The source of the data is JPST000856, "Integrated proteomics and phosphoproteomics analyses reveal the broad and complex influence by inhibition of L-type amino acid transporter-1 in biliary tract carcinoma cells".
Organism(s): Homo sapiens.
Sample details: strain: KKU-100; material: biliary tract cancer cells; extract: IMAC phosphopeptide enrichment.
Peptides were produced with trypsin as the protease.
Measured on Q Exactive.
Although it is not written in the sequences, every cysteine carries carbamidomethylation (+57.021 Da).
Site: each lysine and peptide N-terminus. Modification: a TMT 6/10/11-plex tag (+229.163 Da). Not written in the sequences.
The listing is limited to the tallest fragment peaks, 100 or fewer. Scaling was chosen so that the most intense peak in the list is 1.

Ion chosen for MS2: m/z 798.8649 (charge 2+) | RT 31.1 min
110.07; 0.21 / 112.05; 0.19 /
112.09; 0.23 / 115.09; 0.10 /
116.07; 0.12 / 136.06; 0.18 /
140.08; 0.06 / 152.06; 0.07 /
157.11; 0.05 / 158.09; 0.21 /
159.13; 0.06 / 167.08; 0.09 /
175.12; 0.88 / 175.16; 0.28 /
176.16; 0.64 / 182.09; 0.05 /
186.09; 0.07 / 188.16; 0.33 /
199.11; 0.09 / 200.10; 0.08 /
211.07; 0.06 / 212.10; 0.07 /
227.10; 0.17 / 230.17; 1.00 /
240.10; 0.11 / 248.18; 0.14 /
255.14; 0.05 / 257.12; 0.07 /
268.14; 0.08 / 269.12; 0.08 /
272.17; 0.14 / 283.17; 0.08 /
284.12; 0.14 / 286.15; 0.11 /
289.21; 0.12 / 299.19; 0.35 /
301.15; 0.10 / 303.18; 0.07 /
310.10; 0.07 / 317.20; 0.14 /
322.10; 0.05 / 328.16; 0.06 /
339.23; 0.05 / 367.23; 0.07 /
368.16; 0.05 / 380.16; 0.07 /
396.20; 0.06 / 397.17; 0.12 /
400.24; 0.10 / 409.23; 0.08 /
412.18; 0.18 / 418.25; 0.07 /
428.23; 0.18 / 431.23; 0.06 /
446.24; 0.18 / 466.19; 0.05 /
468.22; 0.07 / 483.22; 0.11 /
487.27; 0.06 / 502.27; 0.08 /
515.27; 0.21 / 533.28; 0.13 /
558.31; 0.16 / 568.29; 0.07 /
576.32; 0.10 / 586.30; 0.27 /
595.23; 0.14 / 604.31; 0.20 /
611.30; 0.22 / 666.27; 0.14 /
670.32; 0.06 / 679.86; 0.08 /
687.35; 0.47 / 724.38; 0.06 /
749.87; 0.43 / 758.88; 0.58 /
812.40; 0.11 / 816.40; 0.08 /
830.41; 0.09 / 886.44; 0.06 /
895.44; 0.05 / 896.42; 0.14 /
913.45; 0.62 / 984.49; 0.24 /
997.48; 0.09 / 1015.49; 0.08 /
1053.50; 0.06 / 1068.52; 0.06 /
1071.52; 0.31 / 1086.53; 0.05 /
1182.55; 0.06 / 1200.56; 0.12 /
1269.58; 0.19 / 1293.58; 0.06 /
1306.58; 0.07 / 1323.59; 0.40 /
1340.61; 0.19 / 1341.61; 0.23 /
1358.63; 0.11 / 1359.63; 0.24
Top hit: S[+79.9663]ESAPEGQAQQR (very high)
Modified residues: phosphorylation on S1; Theoretical neutral mass: 1595.7144 Da; Bond coverage: 10 of 11; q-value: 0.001; Taxon: Homo sapiens; Order taken from the database: G7-Q8
Ions assigned:
- y1, 175.12
- y2, 303.18
- y3, 431.23
- y4, 502.27
- y6, 687.35
- y7, 816.40
- y8, 913.45
- y9, 984.49
- y10, 1071.52
- y11, 1200.56
- b1, 397.17
- y1-H2O, 157.11
- y1-NH3, 158.09
- y2-NH3, 286.15
- y6-NH3, 670.32
- y8-H2O, 895.44
- y8-NH3, 896.42
- y10-H2O, 1053.50
- y11-H2O, 1182.55
- b2-H3PO4, 428.23
- b3-H3PO4, 515.27
- b3-H2O, 595.23
- b4-H3PO4, 586.30
- b4-H2O, 666.27
- b6-H3PO4, 812.40
- b8-H3PO4, 997.48
- b9-H3PO4, 1068.52
- precursor-H3PO4++, 749.87
- internal GQA, 257.12
- internal PEG, 284.12
- internal QAQ, 328.16
- internal PEGQ, 412.18
- internal PEGQA, 483.22
- Imm-R-NH3, 112.09
- tag ion, 230.17